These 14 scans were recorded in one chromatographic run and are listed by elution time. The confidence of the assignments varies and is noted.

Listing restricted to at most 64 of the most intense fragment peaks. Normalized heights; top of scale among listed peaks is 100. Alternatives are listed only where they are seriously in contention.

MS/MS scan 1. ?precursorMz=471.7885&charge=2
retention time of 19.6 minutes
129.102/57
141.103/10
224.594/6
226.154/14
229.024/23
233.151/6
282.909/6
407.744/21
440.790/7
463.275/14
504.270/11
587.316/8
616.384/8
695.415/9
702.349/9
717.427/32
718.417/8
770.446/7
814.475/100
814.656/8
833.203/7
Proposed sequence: KPTQRVLT [0.90]
Matched intensity: 52%; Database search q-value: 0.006; Taxon: Homo sapiens
Peak labels: [(226.154, "b2"), (233.151, "y2"), (407.744, "y7^2"), (463.275, "precursor-NH3^2"), (616.384, "y5"), (717.427, "y6"), (814.475, "y7")]

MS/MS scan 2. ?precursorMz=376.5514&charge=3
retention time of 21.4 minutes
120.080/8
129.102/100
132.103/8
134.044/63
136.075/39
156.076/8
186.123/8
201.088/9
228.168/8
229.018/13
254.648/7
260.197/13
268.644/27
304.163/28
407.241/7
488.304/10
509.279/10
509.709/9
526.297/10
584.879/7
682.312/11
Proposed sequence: KKDPGNEVKL [0.95]
Matched intensity: 37%; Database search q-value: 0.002; Taxon: Homo sapiens
Peak labels: [(129.102, "b2^2"), (132.103, "y1"), (254.648, "b5-H2O^2"), (260.197, "y2"), (488.304, "y4"), (526.297, "b5")]

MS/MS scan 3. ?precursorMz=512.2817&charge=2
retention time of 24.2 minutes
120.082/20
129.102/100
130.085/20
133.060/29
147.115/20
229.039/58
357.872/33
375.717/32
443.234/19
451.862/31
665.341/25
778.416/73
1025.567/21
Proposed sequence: KEGVHGGLIN [0.90]
Matched intensity: 26%; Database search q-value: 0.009; Taxon: Homo sapiens
Peak labels: [(133.060, "y1"), (665.341, "b7"), (778.416, "b8")]

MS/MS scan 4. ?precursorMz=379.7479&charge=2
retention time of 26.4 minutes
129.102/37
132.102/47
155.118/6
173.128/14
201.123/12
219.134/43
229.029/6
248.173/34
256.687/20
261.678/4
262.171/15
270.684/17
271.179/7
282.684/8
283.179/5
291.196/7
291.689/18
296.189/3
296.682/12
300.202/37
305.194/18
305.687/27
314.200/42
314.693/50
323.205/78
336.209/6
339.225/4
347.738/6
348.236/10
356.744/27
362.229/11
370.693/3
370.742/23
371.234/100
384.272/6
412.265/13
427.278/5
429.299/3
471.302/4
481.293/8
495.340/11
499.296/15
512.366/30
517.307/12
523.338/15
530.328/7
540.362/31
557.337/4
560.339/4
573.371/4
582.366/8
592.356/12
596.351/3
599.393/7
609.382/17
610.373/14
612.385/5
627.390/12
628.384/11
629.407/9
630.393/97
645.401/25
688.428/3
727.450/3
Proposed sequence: KGKGKQI [0.35] / KNKGAKL [0.30] / KLAARSL [0.10]
The fragments do not clearly separate these candidates.
Peak labels for the first candidate: [(132.102, "y1"), (305.194, "b6-H2O^2"), (305.687, "b6-NH3^2"), (314.200, "b6^2"), (370.742, "precursor-H2O^2"), (573.371, "y5"), (599.393, "a6"), (609.382, "b6-H2O"), (627.390, "b6"), (630.393, "y6")]

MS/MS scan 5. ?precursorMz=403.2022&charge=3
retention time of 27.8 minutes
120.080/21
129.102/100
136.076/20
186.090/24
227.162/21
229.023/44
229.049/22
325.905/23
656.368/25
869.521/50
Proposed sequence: KKALNSQVC[Carbamidomethyl]C[Carbamidomethyl] [0.60]
Peak labels: [(129.102, "b2^2"), (869.521, "b8")]

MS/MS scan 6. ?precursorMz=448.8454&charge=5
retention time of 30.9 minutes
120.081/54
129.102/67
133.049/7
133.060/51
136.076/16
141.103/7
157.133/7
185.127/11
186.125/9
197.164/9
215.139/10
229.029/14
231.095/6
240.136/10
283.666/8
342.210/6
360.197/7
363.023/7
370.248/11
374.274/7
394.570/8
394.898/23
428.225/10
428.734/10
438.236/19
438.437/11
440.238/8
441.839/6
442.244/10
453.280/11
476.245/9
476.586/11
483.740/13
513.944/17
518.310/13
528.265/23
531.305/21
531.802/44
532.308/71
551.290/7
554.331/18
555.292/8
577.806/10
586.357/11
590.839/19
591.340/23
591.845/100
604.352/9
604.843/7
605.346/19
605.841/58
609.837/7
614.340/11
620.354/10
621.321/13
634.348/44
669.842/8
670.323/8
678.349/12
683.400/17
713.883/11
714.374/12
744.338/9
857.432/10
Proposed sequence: KQITTELAEHRSYPPDKKV [0.90]
Matched intensity: 19%; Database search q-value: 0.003; Taxon: Homo sapiens
Peak labels: [(120.081, "b2-H2O^2"), (136.076, "Y immonium"), (240.136, "b2-NH3"), (342.210, "y6^2"), (370.248, "b3"), (374.274, "y3"), (453.280, "b4-H2O"), (476.245, "y12^3"), (513.944, "y13^3"), (554.331, "b5-H2O"), (586.357, "y5"), (669.842, "y11-NH3^2"), (678.349, "y11^2"), (683.400, "y6"), (713.883, "y12^2")]

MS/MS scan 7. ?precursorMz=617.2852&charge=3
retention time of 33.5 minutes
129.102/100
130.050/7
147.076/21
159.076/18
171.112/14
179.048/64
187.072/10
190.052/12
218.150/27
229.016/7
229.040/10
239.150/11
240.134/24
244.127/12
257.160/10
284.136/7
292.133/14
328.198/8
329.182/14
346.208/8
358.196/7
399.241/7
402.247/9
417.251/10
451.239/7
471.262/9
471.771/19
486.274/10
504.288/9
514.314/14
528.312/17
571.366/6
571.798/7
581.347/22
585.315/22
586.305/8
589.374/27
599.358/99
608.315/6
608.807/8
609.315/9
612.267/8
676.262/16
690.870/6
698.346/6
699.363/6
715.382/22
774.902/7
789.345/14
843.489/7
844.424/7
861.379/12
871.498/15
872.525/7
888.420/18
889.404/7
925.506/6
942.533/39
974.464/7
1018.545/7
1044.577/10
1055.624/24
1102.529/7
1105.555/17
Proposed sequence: KSADC[Carbamidomethyl]SVEEEPWKRE [0.80]
Peak labels: [(130.050, "y1-H2O"), (358.196, "y5^2"), (698.346, "y5-NH3"), (715.382, "y5"), (844.424, "y6"), (861.379, "y14^2"), (1102.529, "y8")]

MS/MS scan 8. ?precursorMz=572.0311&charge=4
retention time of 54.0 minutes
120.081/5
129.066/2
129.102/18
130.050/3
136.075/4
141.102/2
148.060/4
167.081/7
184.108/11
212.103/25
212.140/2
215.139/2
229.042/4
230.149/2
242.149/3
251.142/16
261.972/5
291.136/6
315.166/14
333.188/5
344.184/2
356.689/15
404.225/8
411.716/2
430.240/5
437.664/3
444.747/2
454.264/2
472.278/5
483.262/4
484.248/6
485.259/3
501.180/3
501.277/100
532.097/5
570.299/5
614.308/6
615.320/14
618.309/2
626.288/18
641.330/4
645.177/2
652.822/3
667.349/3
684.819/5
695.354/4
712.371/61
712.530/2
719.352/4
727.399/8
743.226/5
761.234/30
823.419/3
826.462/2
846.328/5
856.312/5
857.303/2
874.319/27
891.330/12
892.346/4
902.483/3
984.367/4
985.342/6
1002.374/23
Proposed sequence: no peptide assigned

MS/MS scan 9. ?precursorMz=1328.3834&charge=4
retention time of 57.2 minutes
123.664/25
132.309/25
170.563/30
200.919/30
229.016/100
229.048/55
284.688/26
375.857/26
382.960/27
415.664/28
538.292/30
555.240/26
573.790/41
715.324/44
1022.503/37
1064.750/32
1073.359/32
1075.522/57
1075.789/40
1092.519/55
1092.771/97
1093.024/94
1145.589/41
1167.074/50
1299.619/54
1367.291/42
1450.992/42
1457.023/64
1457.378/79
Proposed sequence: unidentified

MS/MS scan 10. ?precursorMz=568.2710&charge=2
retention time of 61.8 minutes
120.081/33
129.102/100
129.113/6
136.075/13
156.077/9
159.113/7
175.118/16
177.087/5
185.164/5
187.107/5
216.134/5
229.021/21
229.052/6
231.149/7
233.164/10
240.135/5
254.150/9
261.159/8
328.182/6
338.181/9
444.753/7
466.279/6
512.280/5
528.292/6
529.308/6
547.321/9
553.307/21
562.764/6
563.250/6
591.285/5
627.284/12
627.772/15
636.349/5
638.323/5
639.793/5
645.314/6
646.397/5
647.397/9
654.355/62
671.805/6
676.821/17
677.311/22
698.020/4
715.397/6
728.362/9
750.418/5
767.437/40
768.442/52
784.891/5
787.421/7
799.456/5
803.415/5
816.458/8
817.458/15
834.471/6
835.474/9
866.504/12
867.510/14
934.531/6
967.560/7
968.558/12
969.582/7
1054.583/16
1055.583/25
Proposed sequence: no peptide assigned
Seems to contain ions of: KFLASVSTVLTSKYR [z=3] - y1 175.118, y2 338.181, y3 466.279, b5 547.321, y4 553.307, b6 646.397, y5 654.355, y6 767.437, b8 834.471, y7 866.504, y8 967.560, y9 1054.583

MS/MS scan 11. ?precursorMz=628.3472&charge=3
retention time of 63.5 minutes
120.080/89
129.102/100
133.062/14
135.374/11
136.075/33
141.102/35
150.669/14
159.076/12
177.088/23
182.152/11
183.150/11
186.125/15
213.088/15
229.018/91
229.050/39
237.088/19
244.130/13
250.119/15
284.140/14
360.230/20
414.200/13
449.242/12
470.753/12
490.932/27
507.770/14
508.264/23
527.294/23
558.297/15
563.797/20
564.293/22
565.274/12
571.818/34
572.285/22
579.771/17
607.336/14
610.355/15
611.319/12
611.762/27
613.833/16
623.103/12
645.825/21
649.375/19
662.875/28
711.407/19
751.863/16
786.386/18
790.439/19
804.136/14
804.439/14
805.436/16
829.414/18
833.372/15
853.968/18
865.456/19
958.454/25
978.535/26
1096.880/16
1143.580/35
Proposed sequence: KRLTTFQALQHPWVTG [0.90]
Matched intensity: 16%; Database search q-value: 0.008; Taxon: Homo sapiens
Peak labels: [(120.080, "F immonium"), (159.076, "y2-H2O"), (177.088, "y2"), (662.875, "b11^2"), (711.407, "b12^2"), (804.439, "b13^2"), (853.968, "b14^2")]

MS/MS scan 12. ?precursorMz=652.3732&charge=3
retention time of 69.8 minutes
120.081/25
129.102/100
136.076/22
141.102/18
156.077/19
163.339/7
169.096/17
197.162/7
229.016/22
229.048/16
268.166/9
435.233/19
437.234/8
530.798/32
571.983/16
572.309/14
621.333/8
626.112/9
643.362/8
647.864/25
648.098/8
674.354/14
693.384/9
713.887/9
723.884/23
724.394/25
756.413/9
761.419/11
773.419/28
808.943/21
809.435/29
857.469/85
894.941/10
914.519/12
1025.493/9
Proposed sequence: unidentified

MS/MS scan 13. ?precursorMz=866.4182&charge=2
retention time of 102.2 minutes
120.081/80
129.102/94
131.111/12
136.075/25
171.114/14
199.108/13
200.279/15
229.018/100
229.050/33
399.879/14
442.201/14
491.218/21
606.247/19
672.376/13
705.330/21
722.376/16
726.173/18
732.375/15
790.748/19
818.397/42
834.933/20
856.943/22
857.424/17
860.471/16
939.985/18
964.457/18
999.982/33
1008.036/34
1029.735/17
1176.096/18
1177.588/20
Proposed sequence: unidentified

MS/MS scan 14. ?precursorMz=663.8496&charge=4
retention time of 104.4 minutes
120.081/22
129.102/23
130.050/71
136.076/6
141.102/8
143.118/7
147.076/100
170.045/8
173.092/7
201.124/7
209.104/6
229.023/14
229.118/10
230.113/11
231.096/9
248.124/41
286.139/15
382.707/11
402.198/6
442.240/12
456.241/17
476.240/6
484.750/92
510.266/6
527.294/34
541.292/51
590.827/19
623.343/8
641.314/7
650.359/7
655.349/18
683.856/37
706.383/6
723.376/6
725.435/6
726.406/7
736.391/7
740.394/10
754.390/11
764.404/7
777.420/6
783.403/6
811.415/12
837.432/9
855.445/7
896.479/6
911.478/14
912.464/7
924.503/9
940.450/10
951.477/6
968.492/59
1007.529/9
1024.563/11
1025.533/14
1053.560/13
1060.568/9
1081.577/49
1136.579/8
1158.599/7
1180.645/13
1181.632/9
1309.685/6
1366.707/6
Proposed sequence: no confident match

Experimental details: Source species: Homo sapiens. The sample: material: frontal cortex; clinical group: Alzheimer's disease. Digest: Lys-N. Instrument used: Orbitrap Eclipse. Fragmentation used: HCD.